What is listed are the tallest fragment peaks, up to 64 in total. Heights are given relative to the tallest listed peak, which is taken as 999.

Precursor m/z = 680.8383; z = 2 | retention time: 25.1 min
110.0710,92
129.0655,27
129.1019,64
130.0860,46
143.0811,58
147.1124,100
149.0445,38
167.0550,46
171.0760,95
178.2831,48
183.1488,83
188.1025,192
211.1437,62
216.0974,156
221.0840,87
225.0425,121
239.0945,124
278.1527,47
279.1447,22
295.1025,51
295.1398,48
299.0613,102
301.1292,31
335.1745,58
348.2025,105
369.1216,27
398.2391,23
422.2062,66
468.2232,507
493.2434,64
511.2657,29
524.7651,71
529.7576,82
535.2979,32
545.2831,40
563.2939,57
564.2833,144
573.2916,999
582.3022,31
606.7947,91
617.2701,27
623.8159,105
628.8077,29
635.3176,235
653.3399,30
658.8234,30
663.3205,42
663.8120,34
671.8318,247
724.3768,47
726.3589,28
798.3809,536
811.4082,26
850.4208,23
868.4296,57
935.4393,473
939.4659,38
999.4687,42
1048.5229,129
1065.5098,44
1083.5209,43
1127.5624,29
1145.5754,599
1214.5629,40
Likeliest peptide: NTPLHYAAASGMK - 99%
Molecular formula: C59H93N17O18S
Monoisotopic mass: 1359.6605 Da
Precursor mass error: +1.1 ppm
Matched intensity: 82%
Cleavages seen: 12 of 12
Order not shown by the fragments: none
Assigned peaks: y1 = 147.11; y2 = 278.15; y3 = 335.17; y4 = 422.21; y5 = 493.24; y6 = 564.28; y7 = 635.32; y8 = 798.38; y9 = 935.44; y9^2 = 468.22; y10 = 1048.52; y10^2 = 524.77; y11 = 1145.58; y11^2 = 573.29; y12^2 = 623.82; b2 = 216.10; b5 = 563.29; b6 = 726.36; b8 = 868.43; b9 = 939.47; b11 = 1083.52; b12 = 1214.56; y1-18 = 129.10; y1-17 = 130.09; y11-18 = 1127.56; b3-18 = 295.14; b5-18 = 545.28; b8-18 = 850.42; b11-18 = 1065.51; a2 = 188.10; a5 = 535.30; prec-18^2 = 671.83; AA internal = 143.08; PL-28 internal = 183.15; PL internal = 211.14; HY internal = 301.13; PLH internal = 348.20; PLHY internal = 511.27; PLHYA internal = 582.30; PLHYAA internal = 653.34; imm H = 110.07

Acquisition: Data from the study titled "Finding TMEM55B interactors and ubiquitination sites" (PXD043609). Sample organism: Homo sapiens. Sample conditions: strain: U2OS; material: cells; genotype: overexpression of TMEM55B-GFP; extract: GFP immunoprecipitation, gel bands. The protein sample was treated with trypsin for digestion. The instrument in this experiment was Orbitrap Fusion Lumos; ions were fragmented by HCD.